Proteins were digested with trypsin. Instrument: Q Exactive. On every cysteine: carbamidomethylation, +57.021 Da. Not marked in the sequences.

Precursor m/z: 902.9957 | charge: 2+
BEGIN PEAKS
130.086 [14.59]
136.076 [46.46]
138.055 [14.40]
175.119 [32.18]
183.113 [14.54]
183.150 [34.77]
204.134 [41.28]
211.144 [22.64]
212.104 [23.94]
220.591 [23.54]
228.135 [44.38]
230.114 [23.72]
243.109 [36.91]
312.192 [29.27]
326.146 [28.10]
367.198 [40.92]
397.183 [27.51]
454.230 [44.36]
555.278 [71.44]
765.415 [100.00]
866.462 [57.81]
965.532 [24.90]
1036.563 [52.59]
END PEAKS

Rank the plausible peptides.
LNQTALQAVTPITSYGK
Estimated confidence: 0.99

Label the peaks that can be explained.
ion	m/z
y2	204.134
y3	367.198
y4	454.230
y5	555.278
y7	765.415
y8	866.462
y9	965.532
y10	1036.563
b2	228.135
y1-NH3	130.086
internal-PI-CO	183.150
internal-PI	211.144
internal-QT-H2O	212.104
internal-QT	230.114
internal-NQ	243.109
internal-TPI	312.192
imm(Y)	136.076

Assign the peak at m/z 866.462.
The ion at m/z 866.462 is y8, corresponding to the last 8 residues (TPITSYGK), charge 1+.

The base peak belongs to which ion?
The signal at m/z 765.415 corresponds to y7, namely the last 7 residues (PITSYGK), charge 1+.

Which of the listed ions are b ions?
b2.